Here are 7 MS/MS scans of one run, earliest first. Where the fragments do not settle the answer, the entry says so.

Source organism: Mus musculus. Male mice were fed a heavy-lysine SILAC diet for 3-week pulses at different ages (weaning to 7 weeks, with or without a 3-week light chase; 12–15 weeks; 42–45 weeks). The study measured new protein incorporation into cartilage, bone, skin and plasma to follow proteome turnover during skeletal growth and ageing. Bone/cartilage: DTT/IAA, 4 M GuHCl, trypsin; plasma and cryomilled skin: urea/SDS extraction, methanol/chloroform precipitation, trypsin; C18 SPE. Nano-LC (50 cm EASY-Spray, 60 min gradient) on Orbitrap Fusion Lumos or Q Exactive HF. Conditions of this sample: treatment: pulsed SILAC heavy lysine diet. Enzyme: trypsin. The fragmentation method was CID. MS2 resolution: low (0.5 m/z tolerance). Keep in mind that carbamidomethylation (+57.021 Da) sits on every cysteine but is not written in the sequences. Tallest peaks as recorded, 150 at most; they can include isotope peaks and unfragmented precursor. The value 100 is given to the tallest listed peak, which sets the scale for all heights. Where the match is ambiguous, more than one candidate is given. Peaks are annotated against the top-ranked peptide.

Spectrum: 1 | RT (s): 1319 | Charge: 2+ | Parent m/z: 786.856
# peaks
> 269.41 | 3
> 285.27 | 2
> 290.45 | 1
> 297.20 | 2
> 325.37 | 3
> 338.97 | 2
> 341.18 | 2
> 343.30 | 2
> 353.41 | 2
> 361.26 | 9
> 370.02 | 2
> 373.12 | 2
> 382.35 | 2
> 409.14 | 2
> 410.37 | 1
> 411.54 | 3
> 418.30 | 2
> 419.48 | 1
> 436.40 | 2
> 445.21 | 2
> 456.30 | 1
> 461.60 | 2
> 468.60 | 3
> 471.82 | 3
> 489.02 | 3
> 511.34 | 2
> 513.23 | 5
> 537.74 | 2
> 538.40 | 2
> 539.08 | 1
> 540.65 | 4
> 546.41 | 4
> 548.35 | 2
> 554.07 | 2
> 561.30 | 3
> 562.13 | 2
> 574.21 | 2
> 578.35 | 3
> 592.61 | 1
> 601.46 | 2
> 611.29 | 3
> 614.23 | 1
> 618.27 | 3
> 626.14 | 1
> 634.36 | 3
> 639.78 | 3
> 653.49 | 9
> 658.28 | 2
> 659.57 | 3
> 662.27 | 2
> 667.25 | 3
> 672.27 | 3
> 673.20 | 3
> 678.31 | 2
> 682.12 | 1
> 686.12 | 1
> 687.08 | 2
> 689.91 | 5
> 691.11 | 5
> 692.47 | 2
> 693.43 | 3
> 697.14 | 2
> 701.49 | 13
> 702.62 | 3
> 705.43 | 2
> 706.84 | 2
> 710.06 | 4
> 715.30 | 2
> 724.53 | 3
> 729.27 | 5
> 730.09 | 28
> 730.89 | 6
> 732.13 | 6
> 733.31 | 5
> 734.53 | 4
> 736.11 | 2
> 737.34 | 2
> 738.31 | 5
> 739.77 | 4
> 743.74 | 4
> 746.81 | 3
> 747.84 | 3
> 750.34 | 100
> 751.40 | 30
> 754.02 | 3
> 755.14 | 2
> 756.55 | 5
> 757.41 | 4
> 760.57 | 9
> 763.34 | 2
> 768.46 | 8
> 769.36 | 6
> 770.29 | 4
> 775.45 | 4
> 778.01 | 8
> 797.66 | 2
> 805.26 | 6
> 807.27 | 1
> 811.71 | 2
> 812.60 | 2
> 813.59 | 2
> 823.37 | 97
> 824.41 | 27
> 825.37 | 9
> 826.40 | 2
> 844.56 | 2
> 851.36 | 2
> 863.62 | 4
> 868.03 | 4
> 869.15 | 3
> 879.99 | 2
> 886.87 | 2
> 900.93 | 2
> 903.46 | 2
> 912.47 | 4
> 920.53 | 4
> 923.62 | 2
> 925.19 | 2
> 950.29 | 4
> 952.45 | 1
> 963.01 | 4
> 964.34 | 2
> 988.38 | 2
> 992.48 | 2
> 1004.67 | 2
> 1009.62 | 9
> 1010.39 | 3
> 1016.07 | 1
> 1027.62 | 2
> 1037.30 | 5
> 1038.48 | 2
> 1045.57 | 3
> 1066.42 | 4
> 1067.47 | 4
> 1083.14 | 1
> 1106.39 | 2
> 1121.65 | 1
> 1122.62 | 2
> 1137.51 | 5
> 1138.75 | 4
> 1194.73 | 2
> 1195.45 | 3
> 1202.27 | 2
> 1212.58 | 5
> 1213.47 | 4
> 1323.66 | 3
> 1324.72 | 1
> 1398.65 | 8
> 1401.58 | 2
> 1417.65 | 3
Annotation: 361.26 is y3 +GER, 823.37 is y7, 578.35 is b6, 750.34 is b8 +GD, 1212.58 is b12, 1398.65 is b14 +GE, 561.30 is b6-NH3, 618.27 is b7-NH3, 1066.42 is b11-NH3, 653.49 is y5 or y12++, 751.40 is b8 13C, 824.41 is y7 13C, 1067.47 is b11-NH3 13C, 1213.47 is b12 13C
Candidate sequences:
  GPP(+15.99)GPRGDP(+15.99)GYEGER	0.35
  GP(+15.99)PGPRGDP(+15.99)GYEGER	0.35
  none of these	0.30
Positional isomers that this scan does not fully resolve.

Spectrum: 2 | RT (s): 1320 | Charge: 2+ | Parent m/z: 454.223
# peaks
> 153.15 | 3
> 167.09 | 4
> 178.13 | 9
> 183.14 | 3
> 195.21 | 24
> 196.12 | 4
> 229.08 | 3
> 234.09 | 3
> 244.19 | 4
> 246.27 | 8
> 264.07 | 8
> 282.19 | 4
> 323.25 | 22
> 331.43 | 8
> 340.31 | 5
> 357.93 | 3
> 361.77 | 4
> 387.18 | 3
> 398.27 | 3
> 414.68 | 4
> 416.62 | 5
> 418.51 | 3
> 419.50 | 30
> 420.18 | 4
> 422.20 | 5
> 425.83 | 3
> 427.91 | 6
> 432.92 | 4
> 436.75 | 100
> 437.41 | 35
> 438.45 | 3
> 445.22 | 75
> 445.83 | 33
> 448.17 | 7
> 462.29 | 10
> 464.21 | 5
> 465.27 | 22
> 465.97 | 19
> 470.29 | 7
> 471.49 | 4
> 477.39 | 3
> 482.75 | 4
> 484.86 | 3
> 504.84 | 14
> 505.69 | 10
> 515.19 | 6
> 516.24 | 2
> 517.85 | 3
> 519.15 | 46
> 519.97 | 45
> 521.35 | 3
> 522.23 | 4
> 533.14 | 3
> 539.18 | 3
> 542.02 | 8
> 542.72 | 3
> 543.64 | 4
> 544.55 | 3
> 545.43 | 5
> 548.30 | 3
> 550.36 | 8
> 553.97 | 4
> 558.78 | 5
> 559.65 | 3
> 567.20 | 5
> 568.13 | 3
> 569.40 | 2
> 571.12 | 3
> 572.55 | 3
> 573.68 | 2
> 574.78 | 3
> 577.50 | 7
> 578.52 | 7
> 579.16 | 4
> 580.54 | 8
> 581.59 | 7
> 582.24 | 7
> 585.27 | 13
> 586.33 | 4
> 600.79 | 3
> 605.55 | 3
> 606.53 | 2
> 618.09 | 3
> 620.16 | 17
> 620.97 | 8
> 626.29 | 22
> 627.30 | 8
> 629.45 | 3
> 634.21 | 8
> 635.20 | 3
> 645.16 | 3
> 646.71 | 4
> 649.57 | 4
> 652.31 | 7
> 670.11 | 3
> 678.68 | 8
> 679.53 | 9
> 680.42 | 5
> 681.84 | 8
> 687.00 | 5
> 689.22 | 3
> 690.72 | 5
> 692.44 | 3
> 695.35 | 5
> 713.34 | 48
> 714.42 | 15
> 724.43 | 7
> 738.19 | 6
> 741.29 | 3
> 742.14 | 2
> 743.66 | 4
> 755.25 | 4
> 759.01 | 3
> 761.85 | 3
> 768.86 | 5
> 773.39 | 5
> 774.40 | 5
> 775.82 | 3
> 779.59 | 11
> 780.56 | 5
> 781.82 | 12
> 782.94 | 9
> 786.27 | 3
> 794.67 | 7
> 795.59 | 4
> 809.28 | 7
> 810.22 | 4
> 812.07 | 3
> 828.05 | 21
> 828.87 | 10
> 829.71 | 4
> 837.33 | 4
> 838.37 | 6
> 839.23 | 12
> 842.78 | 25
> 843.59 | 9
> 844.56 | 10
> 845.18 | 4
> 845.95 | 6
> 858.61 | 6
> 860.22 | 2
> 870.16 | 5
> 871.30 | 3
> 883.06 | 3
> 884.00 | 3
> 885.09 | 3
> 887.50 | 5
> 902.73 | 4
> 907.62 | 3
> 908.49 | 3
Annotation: 153.15 is y1 +K(+6.02), 323.25 is y3 +GL, 626.29 is y6 +GMD, 713.34 is y7 +S, 195.21 is b2 +GH, 282.19 is b3 +S, 470.29 is b5 +GM, 585.27 is b6 +D, 695.35 is y7-H2O, 264.07 is b3-H2O, 567.20 is b6-H2O, 167.09 is a2, 445.22 is precursor-H2O++, 586.33 is b6 13C, 627.30 is y6 13C, 714.42 is y7 13C
Candidate sequences:
  GHSGMDGLK(+6.02)	0.98

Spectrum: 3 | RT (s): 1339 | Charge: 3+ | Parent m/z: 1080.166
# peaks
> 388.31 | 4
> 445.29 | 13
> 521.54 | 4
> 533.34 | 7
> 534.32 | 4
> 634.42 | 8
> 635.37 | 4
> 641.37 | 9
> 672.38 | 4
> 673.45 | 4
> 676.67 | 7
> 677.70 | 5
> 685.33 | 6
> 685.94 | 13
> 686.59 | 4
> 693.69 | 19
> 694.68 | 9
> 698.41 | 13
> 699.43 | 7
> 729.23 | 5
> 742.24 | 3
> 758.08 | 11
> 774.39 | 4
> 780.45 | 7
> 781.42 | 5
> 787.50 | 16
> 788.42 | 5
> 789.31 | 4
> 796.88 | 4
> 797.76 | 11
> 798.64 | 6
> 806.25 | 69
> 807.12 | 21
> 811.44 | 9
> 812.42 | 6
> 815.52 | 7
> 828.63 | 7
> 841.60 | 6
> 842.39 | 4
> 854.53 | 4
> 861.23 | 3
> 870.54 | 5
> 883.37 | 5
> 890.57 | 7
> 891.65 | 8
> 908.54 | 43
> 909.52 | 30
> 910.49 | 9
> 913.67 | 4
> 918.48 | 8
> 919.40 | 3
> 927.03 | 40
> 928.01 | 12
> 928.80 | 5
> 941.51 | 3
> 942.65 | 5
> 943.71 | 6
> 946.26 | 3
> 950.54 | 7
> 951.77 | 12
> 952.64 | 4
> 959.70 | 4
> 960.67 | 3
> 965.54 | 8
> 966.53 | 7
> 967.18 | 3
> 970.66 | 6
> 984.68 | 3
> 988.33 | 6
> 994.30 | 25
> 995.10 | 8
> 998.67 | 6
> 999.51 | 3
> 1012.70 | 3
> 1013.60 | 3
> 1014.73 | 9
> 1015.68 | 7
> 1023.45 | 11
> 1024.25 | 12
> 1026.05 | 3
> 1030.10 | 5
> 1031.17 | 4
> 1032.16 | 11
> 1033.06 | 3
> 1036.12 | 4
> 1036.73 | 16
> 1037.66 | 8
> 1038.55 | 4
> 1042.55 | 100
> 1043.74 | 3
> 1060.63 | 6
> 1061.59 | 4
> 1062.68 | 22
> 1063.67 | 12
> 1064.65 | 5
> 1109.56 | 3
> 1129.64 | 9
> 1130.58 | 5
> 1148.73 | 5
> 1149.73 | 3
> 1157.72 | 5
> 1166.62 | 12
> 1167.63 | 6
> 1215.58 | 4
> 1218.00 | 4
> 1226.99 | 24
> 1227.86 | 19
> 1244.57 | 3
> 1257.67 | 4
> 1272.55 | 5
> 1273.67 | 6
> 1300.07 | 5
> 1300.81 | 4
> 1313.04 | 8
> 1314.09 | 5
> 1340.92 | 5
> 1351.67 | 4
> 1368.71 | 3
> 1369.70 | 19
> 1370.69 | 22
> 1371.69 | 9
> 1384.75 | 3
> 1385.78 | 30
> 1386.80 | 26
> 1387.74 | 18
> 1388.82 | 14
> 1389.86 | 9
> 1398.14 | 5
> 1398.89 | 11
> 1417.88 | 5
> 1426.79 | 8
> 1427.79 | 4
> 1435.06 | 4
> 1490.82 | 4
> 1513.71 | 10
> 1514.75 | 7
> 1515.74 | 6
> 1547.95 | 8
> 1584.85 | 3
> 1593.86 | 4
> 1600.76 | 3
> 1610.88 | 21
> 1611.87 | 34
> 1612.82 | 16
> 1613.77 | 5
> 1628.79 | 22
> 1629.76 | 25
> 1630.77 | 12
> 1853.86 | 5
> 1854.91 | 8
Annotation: 388.31 is y4, 445.29 is y5 +G, 641.37 is y7 +PV, 698.41 is y8 +G, 811.44 is y9 +P(+15.99), 908.54 is y10 +P, 965.54 is y11 +G, 1385.78 is y15, 1513.71 is y17 +GA, 1610.88 is y18 +P, 806.25 is y18++, 841.60 is y19++ +A, 998.67 is y23++, 1148.73 is y26++ +GEN, 1226.99 is y27++ +R, 1313.04 is y29++ +GD, 672.38 is b8, 787.50 is b9 +D, 1129.64 is b12 +RGE, 1628.79 is b18, 1853.86 is b21 +PGA, 890.57 is y10-H2O, 1060.63 is y12-H2O, 1369.70 is b15-H2O, 1370.69 is b15-NH3, 699.43 is y8 13C, 788.42 is b9 13C, 812.42 is y9 13C, 909.52 is y10 13C, 1130.58 is b12 13C, 1371.69 is b15-NH3 13C, 1386.80 is y15 13C, 1514.75 is y17 13C, 1629.76 is b18 13C
Candidate sequences:
  DGSP(+15.99)GGKGDRGENGSP(+15.99)GAPGAP(+15.99)GHP(+15.99)GPP(+15.99)GPVGPSGK	0.50
  none of these	0.50

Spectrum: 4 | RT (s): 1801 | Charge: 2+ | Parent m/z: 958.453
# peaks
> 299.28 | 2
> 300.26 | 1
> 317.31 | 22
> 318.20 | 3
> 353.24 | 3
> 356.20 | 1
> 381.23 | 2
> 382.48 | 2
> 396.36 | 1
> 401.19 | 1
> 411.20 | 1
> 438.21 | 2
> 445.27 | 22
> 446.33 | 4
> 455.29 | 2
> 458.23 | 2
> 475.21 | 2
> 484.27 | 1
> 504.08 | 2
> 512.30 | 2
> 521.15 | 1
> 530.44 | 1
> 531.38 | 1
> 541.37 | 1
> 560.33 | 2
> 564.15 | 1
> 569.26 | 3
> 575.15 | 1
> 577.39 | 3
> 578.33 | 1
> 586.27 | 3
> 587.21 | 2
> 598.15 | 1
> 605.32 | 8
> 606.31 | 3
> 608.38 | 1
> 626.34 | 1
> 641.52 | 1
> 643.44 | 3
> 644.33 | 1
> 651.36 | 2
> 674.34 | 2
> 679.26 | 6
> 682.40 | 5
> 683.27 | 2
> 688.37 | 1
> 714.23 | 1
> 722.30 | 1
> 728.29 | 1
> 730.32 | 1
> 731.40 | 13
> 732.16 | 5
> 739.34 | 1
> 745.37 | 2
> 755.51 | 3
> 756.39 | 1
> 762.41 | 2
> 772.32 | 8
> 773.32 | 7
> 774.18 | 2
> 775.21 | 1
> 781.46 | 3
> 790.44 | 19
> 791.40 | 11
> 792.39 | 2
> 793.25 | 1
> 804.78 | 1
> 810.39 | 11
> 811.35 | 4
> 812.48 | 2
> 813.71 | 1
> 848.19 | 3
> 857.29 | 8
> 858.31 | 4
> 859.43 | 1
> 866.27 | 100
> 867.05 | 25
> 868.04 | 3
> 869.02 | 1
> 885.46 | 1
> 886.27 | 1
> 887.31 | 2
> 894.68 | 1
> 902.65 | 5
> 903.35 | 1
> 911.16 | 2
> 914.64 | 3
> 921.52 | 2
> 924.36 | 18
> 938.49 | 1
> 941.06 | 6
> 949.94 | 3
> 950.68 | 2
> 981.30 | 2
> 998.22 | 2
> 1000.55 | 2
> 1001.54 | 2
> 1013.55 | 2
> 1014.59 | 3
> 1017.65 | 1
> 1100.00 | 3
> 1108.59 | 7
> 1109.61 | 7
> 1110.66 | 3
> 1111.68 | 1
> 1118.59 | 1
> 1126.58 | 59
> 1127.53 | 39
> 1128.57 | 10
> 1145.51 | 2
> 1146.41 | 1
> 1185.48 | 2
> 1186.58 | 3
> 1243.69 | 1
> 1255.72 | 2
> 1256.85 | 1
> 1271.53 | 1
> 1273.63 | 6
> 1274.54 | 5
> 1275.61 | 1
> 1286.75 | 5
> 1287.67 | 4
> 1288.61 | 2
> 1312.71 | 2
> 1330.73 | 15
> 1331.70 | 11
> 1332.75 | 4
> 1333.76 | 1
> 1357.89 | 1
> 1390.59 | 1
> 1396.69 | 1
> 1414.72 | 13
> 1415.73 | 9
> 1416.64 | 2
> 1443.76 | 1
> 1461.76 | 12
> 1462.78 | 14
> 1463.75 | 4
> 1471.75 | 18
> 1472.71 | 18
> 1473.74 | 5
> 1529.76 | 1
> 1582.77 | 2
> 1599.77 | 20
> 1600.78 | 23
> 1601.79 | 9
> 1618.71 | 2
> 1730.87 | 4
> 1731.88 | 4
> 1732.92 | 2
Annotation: 317.31 is y3 +P(+15.99)GK, 445.27 is y5 +GA, 560.33 is y6 +D, 731.40 is y8 +GN, 1126.58 is y12, 1273.63 is y13 +F, 1330.73 is y14 +G, 1461.76 is y15 +M, 1730.87 is y18 +P(+15.99)GV, 866.27 is y18++, 455.29 is b5, 586.27 is b6 +M, 643.44 is b7 +G, 790.44 is b8 +F, 1471.75 is b15, 1599.77 is b17 +GA, 1108.59 is y12-H2O, 1109.61 is y12-NH3, 1312.71 is y14-H2O, 1600.78 is y17-NH3, 438.21 is b5-NH3, 569.26 is b6-NH3, 772.32 is b8-H2O, 1582.77 is b17-NH3, 762.41 is a8, 446.33 is y5 13C, 644.33 is b7 13C, 791.40 is b8 13C, 1110.66 is y12-NH3 13C, 1127.53 is y12 13C, 1274.54 is y13 13C, 1331.70 is y14 13C, 1462.78 is y15 13C, 1472.71 is b15 13C, 1601.79 is y17-NH3 13C, 1731.88 is y18 13C
Candidate sequences:
  GQP(+15.99)GVMGFP(+15.99)GPKGNDGAP(+15.99)GK	0.70
  none of these	0.30

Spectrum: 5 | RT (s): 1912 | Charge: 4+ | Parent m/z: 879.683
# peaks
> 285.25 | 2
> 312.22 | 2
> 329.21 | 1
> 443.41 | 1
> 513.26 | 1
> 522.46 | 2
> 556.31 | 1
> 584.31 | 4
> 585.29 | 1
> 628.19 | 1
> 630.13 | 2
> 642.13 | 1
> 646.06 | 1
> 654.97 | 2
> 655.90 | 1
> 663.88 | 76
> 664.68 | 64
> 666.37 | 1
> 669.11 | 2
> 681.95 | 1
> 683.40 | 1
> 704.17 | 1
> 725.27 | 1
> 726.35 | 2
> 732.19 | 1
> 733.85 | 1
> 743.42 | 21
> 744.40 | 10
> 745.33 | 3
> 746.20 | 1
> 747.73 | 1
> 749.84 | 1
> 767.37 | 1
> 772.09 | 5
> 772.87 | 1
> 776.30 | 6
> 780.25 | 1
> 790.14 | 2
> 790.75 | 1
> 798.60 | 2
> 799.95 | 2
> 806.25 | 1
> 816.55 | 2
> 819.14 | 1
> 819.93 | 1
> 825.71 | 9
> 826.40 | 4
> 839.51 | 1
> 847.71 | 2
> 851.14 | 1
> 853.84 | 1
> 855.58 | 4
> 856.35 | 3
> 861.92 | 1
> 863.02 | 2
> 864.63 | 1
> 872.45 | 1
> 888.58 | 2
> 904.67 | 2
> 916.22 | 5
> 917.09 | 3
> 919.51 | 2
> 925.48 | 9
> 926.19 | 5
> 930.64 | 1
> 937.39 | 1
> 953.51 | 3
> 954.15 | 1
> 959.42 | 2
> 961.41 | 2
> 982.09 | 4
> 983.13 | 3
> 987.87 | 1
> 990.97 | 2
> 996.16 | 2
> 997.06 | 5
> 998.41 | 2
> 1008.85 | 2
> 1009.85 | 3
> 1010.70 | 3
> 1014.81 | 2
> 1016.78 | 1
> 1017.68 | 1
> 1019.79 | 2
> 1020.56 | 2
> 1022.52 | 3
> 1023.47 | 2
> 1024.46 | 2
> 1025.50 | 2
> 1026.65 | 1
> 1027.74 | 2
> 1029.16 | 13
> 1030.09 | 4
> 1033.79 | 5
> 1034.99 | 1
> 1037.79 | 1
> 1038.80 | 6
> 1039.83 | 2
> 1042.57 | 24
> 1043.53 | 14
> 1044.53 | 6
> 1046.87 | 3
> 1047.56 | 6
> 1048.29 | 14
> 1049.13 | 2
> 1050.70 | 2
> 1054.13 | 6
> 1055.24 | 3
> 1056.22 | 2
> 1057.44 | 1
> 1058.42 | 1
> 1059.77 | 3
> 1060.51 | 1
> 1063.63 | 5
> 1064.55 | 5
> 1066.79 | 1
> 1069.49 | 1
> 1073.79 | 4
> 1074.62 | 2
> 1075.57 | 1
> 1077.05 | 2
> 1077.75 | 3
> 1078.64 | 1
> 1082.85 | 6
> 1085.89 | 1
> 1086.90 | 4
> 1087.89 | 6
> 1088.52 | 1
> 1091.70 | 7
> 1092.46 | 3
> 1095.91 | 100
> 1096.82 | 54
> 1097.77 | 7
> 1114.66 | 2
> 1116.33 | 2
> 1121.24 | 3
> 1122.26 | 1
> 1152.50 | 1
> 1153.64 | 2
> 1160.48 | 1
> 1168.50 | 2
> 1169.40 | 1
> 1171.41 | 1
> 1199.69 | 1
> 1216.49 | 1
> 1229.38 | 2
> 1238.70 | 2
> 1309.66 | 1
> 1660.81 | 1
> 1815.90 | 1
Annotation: 743.42 is y7, 1042.57 is y10 +P(+15.99)GE, 663.88 is y13++ +AGR, 1082.85 is y22++, 953.51 is b10, 1010.70 is b11 +G, 1095.91 is b24++, 825.71 is b27+++ +AGR, 1024.46 is y10-H2O, 1029.16 is b23-H2O++, 925.48 is b30+++ or a10, 744.40 is y7 13C, 1025.50 is y10-H2O 13C, 1043.53 is y10 13C
Candidate sequences:
  AGVMGPP(+15.99)GNRGSTGPAGIRGPNGDAGRP(+15.99)GEP(+15.99)GLMGPR	0.45
  AGVM(+15.99)GPPGNRGSTGPAGIRGPNGDAGRP(+15.99)GEP(+15.99)GLMGPR	0.05
  none of these	0.50
Positional isomers that this scan does not fully resolve.

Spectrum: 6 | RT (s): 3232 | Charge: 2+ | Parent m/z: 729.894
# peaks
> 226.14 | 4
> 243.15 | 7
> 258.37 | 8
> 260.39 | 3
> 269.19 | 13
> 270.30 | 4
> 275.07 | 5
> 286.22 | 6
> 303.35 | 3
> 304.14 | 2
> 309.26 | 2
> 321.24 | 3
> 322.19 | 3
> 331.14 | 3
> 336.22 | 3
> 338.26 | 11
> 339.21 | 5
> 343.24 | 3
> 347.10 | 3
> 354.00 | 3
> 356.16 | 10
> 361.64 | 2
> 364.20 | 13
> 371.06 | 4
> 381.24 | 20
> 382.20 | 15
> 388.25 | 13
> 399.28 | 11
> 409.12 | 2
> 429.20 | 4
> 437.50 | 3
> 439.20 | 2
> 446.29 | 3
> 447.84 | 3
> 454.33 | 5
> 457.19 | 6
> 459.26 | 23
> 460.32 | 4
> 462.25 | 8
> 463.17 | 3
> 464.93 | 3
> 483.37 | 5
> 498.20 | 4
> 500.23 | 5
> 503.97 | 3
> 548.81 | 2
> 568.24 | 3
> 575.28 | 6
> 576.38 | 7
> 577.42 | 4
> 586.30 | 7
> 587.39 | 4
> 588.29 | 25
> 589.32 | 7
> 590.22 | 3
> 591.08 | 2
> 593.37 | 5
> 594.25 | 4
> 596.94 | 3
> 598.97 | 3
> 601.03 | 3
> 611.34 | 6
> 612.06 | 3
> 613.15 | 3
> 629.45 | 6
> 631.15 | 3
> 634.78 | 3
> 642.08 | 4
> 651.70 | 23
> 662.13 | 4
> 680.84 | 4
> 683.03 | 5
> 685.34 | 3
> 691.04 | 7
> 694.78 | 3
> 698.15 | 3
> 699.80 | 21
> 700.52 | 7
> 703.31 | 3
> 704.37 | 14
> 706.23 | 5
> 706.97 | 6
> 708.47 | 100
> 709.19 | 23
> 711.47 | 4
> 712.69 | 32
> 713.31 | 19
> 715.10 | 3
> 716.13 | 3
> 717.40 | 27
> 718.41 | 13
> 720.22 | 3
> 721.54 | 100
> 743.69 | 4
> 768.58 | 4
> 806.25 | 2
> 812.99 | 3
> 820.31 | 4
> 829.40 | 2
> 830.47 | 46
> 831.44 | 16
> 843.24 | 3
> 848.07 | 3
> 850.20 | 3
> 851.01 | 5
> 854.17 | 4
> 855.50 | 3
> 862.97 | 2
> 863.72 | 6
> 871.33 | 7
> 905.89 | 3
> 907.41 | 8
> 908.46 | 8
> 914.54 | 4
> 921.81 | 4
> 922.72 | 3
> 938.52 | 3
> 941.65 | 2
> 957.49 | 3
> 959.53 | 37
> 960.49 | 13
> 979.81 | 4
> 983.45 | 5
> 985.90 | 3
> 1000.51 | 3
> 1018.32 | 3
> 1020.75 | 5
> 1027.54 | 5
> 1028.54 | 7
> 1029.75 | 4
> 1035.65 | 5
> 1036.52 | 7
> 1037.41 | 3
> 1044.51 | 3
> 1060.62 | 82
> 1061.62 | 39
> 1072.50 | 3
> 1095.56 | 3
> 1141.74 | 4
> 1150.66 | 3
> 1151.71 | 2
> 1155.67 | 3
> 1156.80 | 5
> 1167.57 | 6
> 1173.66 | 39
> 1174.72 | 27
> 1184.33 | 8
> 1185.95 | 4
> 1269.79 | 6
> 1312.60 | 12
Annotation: 388.25 is y3 +LQK, 459.26 is y4 +A, 588.29 is y5 +E, 717.40 is y6 +E, 830.47 is y7 +L, 959.53 is y8 +E, 1060.62 is y9 +T, 1173.66 is y10 +L, 651.70 is y11++ +K, 286.22 is b2 +(+43.01)-NK, 399.28 is b3 +L, 500.23 is b4 +T, 1000.51 is b8, 1312.60 is b11 +ALQ, 1155.67 is y10-H2O, 269.19 is b2-NH3, 381.24 is b3-H2O, 483.37 is b4-NH3, 611.34 is b5-H2O, 983.45 is b8-NH3, 1167.57 is b10-NH3, 460.32 is y4 13C, 589.32 is y5 13C, 718.41 is y6 13C, 831.44 is y7 13C, 960.49 is y8 13C, 1061.62 is y9 13C, 1174.72 is y10 13C
Candidate sequences:
  (+43.01)-NKLTELEEALQK	0.80
  none of these	0.20

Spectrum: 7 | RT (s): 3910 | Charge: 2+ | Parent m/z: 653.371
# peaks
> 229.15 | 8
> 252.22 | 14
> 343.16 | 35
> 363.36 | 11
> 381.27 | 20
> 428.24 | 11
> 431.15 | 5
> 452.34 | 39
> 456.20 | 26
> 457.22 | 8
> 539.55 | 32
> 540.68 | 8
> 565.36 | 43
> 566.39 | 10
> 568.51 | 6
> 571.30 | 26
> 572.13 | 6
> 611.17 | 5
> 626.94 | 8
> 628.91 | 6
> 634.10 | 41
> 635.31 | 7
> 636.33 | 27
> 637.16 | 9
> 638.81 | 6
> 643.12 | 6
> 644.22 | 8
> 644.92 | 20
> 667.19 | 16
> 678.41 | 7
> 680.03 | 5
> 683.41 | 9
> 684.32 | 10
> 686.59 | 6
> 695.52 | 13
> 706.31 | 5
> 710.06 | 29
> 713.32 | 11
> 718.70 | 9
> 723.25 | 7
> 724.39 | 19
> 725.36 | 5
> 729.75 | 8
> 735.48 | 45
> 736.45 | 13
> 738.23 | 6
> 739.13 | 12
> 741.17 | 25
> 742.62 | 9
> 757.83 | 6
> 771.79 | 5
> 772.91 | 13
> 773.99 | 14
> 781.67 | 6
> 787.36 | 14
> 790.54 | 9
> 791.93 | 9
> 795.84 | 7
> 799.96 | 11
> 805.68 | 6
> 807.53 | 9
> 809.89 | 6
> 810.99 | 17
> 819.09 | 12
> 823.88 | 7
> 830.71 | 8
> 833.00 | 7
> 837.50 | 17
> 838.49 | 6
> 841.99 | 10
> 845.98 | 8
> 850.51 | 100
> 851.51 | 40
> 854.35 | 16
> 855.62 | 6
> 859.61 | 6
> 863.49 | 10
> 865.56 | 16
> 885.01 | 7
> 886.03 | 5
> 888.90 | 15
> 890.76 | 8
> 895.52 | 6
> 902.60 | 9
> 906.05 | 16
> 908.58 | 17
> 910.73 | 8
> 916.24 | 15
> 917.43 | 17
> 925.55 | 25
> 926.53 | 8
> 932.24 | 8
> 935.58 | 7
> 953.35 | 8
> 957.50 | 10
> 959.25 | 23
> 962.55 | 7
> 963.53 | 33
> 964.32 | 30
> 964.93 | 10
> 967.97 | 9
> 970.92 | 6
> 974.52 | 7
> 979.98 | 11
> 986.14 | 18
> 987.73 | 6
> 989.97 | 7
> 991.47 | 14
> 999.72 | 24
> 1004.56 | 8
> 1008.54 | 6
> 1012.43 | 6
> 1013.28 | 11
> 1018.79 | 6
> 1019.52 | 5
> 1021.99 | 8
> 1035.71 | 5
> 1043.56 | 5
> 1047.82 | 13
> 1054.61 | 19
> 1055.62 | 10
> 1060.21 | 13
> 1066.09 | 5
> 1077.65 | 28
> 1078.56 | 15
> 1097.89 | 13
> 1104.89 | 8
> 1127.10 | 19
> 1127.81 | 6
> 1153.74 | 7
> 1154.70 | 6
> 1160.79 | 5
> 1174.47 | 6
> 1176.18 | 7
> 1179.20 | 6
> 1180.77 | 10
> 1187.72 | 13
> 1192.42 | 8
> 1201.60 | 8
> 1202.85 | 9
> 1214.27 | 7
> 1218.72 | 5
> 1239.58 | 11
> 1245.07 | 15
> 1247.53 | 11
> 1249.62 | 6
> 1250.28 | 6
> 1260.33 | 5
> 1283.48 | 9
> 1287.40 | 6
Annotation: 252.22 is y2 +VK(+6.02), 381.27 is y3 +E, 452.34 is y4 +A, 565.36 is y5 +I, 678.41 is y6 +I, 735.48 is y7 +G, 850.51 is y8 +D, 963.53 is y9 +L, 1077.65 is y10 +N, 539.55 is y10++, 229.15 is b2 +DL, 343.16 is b3 +N, 456.20 is b4 +L, 571.30 is b5 +D, 925.55 is b9, 1054.61 is b10 +E, 1153.74 is b11 +V, 724.39 is b7-NH3, 837.50 is b8-NH3, 428.24 is a4, 457.22 is b4 13C, 566.39 is y5 13C, 572.13 is b5 13C, 725.36 is b7-NH3 13C, 736.45 is y7 13C, 838.49 is b8-NH3 13C, 851.51 is y8 13C, 926.53 is b9 13C, 1055.62 is b10 13C, 1078.56 is y10 13C, 1154.70 is b11 13C
Candidate sequences:
  DLNLDGIIAEVK(+6.02)	0.99